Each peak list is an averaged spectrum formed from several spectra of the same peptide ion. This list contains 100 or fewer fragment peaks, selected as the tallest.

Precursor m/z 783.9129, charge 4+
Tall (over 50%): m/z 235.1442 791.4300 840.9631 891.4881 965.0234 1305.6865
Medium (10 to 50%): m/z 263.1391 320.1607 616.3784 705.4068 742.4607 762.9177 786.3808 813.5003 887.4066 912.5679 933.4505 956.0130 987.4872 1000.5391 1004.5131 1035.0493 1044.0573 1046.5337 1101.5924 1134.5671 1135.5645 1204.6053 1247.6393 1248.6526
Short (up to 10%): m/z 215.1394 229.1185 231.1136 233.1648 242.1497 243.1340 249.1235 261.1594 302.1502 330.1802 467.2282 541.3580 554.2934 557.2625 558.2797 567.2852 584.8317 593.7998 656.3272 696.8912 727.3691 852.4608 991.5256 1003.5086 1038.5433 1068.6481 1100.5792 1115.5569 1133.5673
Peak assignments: 231.1136 [int(FT-H2O)] | 233.1648 [int(FL-CO)] | 242.1497 [int(QL)] | 243.1340 [b4-H2O^2+] | 249.1235 [int(FT)] | 261.1594 [int(FL)] | 302.1502 [int(AFT-H2O)] | 320.1607 [int(AFT)] | 467.2282 [b8^2+] | 541.3580 [y4] | 558.2797 [b10-H2O^2+] | 567.2852 [b10^2+] | 584.8317 [y10^2+] | 593.7998 [b11-H2O^2+] | 696.8912 [y12-NH3^2+] | 705.4068 [y12^2+] | 762.9177 [y13^2+] | 786.3808 [b7] | 791.4300 [y14^2+] | 840.9631 [y15^2+] | 852.4608 [y8-NH3] | 891.4881 [y16^2+] | 933.4505 [b8] | 956.0130 [y17-H2O^2+] | 965.0234 [y17^2+] | 991.5256 [y18-H2O^2+] | 1000.5391 [y18^2+] | 1035.0493 [y19-H2O^2+] | 1038.5433 [y9-NH3] | 1044.0573 [y19^2+] | 1046.5337 [b9] | 1115.5569 [b10-H2O] | 1133.5673 [b10] | 1204.6053 [b11]
Proposed sequence: KLNM[+15.9949]GPEFLSAFTVGDQLLWGAAEPLRR 0.90
Modified residues: oxidation on M4 | Formula: C142H222N38O40S | Share of listed intensity explained: 61% | Taxon: Escherichia coli | Stretches of unproven order: K1-E7, Q17-L18, L19-E24, P25-R28

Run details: organism=Escherichia coli. Spectra were acquired by HCD fragmentation.